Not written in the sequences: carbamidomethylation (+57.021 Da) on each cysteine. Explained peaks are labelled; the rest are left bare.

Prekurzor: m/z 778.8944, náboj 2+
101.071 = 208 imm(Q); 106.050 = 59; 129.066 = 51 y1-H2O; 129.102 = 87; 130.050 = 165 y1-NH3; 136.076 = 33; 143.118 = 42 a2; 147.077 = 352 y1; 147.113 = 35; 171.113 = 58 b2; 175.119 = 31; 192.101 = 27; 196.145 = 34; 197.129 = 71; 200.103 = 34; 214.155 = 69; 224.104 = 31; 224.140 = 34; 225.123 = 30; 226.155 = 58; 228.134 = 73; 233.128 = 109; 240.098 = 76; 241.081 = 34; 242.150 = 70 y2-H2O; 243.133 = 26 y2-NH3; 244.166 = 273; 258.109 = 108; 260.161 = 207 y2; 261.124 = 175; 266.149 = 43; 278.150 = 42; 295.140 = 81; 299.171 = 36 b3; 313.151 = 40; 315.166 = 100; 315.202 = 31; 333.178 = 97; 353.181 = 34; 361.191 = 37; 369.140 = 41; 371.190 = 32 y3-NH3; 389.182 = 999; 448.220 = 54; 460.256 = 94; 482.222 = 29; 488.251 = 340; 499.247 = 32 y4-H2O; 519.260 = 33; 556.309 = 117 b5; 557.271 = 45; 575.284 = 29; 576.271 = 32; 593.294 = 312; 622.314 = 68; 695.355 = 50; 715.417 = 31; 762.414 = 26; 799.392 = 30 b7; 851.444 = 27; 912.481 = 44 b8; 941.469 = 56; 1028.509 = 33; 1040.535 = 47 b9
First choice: VAQEKDQLQEQLQ (90%)
Modified residues: none | Monoisotopic mass: 1555.7842 Da | Error: -6.4 ppm | Intensity explained: 26% | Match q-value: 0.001 | Peptide ends: one end was not made by the enzyme

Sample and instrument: Source organism: Homo sapiens. The study maps chromatin-bound STAG1 (SA1) interaction partners in HCT116 cells with and without acute auxin-induced RAD21 (cohesin) degradation. SA1 immunoprecipitations from untreated, auxin-treated, control siRNA and SA1 siRNA cells, plus IgG mock pulldowns, were compared by label-free quantification in three biological replicates. Sample conditions: strain: HCT116 RAD21-mAID-mClover OsTIR1; material: chromatin-bound protein immunoprecipitate. Proteolytic enzyme: trypsin. MS instrument: Q Exactive. Fragment m/z values are singly charged equivalents where a charge could be assigned, and as recorded otherwise.